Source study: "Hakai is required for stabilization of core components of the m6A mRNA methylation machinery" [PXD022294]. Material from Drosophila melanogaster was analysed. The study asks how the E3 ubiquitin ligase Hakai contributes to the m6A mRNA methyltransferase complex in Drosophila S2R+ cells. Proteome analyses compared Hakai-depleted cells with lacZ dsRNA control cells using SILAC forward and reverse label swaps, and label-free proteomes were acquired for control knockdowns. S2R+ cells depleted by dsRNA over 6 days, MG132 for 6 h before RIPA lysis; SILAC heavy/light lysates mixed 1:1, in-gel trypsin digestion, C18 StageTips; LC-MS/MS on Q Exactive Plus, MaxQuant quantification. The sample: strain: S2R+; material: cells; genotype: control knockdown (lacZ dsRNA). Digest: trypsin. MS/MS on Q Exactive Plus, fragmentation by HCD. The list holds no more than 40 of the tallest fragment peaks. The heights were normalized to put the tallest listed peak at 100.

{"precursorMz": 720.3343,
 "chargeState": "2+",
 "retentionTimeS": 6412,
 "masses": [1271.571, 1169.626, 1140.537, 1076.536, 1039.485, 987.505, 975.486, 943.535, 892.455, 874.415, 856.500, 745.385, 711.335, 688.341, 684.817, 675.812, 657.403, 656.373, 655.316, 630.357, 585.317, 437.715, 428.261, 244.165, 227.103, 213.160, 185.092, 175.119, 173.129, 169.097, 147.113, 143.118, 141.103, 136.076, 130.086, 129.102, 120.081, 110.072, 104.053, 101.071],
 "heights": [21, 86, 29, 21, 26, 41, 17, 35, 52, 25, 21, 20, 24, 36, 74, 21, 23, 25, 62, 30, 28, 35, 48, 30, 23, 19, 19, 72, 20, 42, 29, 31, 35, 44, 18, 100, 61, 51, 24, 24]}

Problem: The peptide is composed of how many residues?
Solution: The peptide has 13 residues.

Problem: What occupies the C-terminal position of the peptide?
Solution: Arginine [R].

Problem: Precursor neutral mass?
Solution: The calculation (m/z − 1.00728) × 2 returns 1438.654 Da.

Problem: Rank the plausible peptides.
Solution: APMTM[Oxidation]FDTTPVGR
How sure: 0.99

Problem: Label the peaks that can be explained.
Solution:
ion	m/z
M immonium	104.053
F immonium	120.081
a2+	141.103
b2+	169.097
y1+	175.119
y4+	428.261
y6+	630.357
y12-H2O++	675.812
y12++	684.817
precursor-CH4SO++	688.341
precursor-H2O++	711.335
y7+	745.385
y8+	892.455
y9-CH4SO+	975.486
y9+	1039.485
y10-CH4SO+	1076.536
y10+	1140.537
y11+	1271.571